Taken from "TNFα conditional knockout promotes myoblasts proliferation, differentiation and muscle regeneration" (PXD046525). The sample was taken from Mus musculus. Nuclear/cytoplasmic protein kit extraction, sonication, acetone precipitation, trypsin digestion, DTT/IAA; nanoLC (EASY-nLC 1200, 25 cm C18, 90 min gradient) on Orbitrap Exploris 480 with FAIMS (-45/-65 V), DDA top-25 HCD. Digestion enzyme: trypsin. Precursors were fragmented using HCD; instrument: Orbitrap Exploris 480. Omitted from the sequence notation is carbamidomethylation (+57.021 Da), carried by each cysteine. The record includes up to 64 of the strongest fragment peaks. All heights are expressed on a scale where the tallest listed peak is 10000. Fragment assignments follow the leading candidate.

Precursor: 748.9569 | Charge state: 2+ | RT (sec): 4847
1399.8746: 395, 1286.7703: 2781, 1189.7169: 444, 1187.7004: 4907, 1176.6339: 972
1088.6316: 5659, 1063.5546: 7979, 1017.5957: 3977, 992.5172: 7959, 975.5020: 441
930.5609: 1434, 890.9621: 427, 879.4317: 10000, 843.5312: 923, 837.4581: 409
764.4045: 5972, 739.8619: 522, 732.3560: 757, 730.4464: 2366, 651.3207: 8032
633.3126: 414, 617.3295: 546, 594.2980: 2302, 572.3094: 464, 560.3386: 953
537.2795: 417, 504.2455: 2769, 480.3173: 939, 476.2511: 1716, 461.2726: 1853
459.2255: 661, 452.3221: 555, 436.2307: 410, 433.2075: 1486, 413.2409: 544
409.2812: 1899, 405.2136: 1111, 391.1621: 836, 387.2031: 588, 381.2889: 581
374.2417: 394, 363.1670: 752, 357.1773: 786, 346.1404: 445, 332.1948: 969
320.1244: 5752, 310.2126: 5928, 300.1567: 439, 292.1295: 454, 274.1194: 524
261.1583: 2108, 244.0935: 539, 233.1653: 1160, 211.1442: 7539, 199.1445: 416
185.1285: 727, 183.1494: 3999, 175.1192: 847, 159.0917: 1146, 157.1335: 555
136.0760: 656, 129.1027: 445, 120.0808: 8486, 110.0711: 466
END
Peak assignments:
y3: 261.1583
y4: 374.2417
y5: 461.2726
y6: 560.3386
y8: 730.4464
y9: 843.5312
y10: 930.5609
y11: 1017.5957
y12: 1088.6316
y13: 1187.7004
y14: 1286.7703
b2: 211.1442
b3: 310.2126
b4: 409.2812
b5: 480.3173
y1-H2O: 129.1027
a2: 183.1494
a4: 381.2889
a5: 452.3221
Peptide matches:
  PLVVASSLGLVSLGGK	0.99
Calculated mass: 1495.8974 Da
Error: +1.2 ppm
Matched intensity: 37%
Cleavages seen: 11 of 15
Protein match: Serpin H1 (Serpinh1, P19324)
Neutral mass: 1495.899 Da
Specificity: one end was not made by the enzyme
Order not shown by the fragments: P1-L2, G9-L10, G14-K16